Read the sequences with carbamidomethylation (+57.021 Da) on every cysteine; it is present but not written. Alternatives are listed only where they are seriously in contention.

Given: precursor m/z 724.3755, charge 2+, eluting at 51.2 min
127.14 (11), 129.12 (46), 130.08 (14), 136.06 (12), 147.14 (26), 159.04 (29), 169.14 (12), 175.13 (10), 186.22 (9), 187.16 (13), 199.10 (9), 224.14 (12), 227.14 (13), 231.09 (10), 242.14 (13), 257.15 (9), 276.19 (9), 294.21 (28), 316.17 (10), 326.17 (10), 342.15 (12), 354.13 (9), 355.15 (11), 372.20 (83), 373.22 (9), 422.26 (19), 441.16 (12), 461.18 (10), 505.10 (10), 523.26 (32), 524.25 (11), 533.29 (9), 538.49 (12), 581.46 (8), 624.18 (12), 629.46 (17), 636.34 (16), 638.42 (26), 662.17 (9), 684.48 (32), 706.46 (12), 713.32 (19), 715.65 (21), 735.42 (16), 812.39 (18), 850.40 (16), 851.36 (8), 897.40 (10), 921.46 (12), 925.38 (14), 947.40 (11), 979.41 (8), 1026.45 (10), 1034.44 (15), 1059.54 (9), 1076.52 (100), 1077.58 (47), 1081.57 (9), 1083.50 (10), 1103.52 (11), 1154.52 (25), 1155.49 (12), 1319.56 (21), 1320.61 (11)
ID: KGADPEDVITGAFK, 99%
Modifications: none
Chemical formula: C64H102N16O22
Precursor error: +0.7 ppm
Intensity explained: 63%
Cleavages seen: 13 of 13
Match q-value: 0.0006
Protein: Myosin regulatory light chain 11 (MYL11, Q96A32)
Residues: 92-105
Observed mass: 1446.736 Da
Order not shown by the fragments: none
Annotated peaks:
* 147.14 = y1
* 294.21 = y2
* 422.26 = y4
* 523.26 = y5
* 636.34 = y6
* 735.42 = y7
* 850.40 = y8
* 979.41 = y9
* 1076.52 = y10
* 1319.56 = y13
* 186.22 = b2
* 257.15 = b3
* 372.20 = b4
* 713.32 = b7
* 812.39 = b8
* 925.38 = b9
* 1026.45 = b10
* 1083.50 = b11
* 1154.52 = b12
* 129.12 = y1-H2O
* 276.19 = y2-H2O
* 1059.54 = y10-NH3
* 169.14 = b2-NH3
* 354.13 = b4-H2O
* 355.15 = b4-NH3
* 441.16 = a5
* 897.40 = a9
* 373.22 = b4 isotope
* 524.25 = y5 isotope
* 851.36 = y8 isotope
* 1077.58 = y10 isotope
* 1155.49 = b12 isotope
* 1320.61 = y13 isotope

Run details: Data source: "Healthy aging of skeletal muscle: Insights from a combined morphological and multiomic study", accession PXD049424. The sample material stems from Homo sapiens. Conditions of this sample: material: skeletal muscle biopsy; clinical group: healthy (no neuromuscular disorder); extract: whole tissue protein lysate, tryptic digest. The peptides result from digestion with trypsin. Acquisition: HCD on Orbitrap Fusion Lumos. Fragment masses are of low resolution, good to about 0.5 m/z.